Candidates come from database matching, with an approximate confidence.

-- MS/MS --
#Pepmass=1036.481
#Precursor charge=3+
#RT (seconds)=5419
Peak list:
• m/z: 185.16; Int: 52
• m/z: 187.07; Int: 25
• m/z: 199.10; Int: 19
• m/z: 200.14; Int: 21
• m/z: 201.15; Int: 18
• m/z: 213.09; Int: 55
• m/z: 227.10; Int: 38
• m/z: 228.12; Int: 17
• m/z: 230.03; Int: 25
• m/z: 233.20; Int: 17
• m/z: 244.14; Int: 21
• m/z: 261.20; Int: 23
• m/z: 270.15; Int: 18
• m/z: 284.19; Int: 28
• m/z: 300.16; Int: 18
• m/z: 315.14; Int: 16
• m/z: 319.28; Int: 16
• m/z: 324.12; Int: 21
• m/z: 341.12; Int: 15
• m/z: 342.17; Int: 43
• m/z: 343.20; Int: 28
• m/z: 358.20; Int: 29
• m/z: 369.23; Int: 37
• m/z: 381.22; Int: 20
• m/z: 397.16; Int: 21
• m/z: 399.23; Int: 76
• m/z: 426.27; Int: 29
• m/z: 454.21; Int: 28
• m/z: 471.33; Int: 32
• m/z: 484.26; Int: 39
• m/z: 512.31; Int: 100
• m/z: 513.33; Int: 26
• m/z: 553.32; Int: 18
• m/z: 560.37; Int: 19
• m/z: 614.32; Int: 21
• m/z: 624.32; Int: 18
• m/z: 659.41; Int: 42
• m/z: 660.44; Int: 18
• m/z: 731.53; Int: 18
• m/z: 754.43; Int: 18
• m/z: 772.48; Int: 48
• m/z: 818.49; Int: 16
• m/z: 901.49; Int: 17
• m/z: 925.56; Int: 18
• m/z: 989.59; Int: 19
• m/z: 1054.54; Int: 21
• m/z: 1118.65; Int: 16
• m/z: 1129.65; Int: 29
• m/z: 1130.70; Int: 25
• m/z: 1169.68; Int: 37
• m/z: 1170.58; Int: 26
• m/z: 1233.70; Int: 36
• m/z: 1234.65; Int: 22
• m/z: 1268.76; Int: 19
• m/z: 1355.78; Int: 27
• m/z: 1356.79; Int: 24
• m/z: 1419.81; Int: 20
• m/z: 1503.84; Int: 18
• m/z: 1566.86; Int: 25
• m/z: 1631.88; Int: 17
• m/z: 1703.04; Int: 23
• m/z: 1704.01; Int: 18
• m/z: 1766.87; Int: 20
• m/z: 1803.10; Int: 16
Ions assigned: 185.16 -> a2; 200.14 -> y2-18 or b4^2; 213.09 -> b2; 319.28 -> y3; 324.12 -> b3-18; 342.17 -> b3; 381.22 -> b4-18; 399.23 -> b4; 512.31 -> b5; 513.33 -> b5 iso1; 624.32 -> y6; 659.41 -> b6; 660.44 -> b6 iso1; 754.43 -> b7-18; 772.48 -> b7; 818.49 -> y7; 989.59 -> y9; 1118.65 -> y10; 1129.65 -> b10; 1130.70 -> b10 iso1; 1233.70 -> y11; 1234.65 -> y11 iso1; 1419.81 -> y13; 1566.86 -> y14; 1766.87 -> y16
Possible sequences:
  DPEGLFLQDNIVAEFSVDENGH(cam)M(ox)SATAK (70%)
Observed mass: 3106.421 Da

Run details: The digesting enzyme was trypsin. The peptide ions were fragmented by HCD. Fragment masses are of low resolution, good to about 0.5 m/z.